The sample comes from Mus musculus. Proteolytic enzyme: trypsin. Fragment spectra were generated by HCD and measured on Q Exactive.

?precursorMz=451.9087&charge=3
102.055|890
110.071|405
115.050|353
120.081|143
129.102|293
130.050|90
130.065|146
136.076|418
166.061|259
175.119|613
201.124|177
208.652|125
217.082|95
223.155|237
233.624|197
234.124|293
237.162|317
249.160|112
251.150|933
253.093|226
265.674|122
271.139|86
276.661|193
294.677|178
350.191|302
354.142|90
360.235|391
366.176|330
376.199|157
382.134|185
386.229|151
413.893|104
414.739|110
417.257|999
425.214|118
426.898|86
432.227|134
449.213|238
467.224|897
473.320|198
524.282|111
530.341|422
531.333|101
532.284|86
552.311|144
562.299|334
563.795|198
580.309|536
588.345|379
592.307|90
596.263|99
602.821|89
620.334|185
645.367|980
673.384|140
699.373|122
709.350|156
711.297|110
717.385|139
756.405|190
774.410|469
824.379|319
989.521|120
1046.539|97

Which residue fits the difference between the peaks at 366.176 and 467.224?
Gap: 101.048 | Match: threonine (T) | Residue mass: 101.048

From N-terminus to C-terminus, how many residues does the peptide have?
Residues: 10.

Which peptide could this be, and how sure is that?
LHDTLEDIK[+114.0429]R
Assignment confidence: 0.99

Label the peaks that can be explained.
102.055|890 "immonium E"
110.071|405 "immonium H"
115.050|353 "?"
120.081|143 "?"
129.102|293 "?"
130.050|90 "?"
130.065|146 "?"
136.076|418 "?"
166.061|259 "?"
175.119|613 "y1"
201.124|177 "?"
208.652|125 "?"
217.082|95 "int. DT"
223.155|237 "a2"
233.624|197 "?"
234.124|293 "?"
237.162|317 "?"
249.160|112 "?"
251.150|933 "b2"
253.093|226 "int. HD"
265.674|122 "y3++"
271.139|86 "?"
276.661|193 "?"
294.677|178 "?"
350.191|302 "?"
354.142|90 "int. HDT"
360.235|391 "?"
366.176|330 "b3"
376.199|157 "?"
382.134|185 "?"
386.229|151 "?"
413.893|104 "?"
414.739|110 "?"
417.257|999 "y2"
425.214|118 "?"
426.898|86 "?"
432.227|134 "?"
449.213|238 "b4-H2O"
467.224|897 "b4"
473.320|198 "?"
524.282|111 "?"
530.341|422 "y3"
531.333|101 "?"
532.284|86 "?"
552.311|144 "a5"
562.299|334 "b5-H2O"
563.795|198 "?"
580.309|536 "b5"
588.345|379 "?"
592.307|90 "?"
596.263|99 "?"
602.821|89 "?"
620.334|185 "?"
645.367|980 "y4"
673.384|140 "?"
699.373|122 "?"
709.350|156 "b6"
711.297|110 "?"
717.385|139 "?"
756.405|190 "y5-H2O"
774.410|469 "y5"
824.379|319 "b7"
989.521|120 "?"
1046.539|97 "?"

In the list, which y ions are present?
y1, y2, y3, y4 and y5.

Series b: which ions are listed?
b2, b3, b4, b5, b6 and b7.